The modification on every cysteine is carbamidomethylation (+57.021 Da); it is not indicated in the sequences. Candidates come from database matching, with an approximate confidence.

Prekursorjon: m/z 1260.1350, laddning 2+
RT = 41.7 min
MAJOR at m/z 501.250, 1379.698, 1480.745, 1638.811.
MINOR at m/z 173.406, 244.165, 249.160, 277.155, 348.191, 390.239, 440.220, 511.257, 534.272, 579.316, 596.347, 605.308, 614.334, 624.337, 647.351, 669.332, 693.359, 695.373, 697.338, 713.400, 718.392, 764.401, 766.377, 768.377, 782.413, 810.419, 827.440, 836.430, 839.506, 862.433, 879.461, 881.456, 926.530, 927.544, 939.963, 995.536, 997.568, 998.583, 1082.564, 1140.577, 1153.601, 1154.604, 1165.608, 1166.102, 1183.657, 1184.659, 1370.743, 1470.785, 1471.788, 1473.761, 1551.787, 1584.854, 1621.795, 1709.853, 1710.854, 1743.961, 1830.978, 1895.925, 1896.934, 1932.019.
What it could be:
1) IYLYAWASATPEASPANVLPCPK	confident
Modified residues: only the fixed ones
Molecular formula: C117H175N27O33S
Mass error: -0.5 ppm
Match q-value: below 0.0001
Precursor neutral mass: 2518.255 Da
Residues the ladder does not order: I1-Y2, Y4-A5, P11-E12, P20-C21, P22-K23
Ions assigned: 244.165 = y2 | 249.160 = a2 | 277.155 = b2 | 348.191 = internal LYA | 390.239 = b3 | 440.220 = internal YLY | 501.250 = y4 | 511.257 = internal YLYA | 534.272 = internal LYAW | 596.347 = a5 | 614.334 = y5 | 624.337 = b5 | 713.400 = y6 | 810.419 = b6 | 827.440 = y7 | 881.456 = b7 | 939.963 = y18-NH3++ | 995.536 = y9 | 1082.564 = y10 | 1140.577 = b10 | 1153.601 = y11 | 1154.604 = y11 M+1 | 1379.698 = y13 | 1480.745 = y14 | 1551.787 = y15 | 1621.795 = b15 | 1638.811 = y16 | 1709.853 = y17 | 1710.854 = y17 M+1 | 1895.925 = y18 | 1896.934 = y18 M+1

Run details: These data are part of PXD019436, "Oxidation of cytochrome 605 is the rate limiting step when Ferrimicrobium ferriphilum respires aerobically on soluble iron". Derived from Ferrimicrobium acidiphilum DSM 19497. The sample: strain: DSM 19497; material: cells. Digest: trypsin. Acquisition: HCD on Orbitrap Fusion.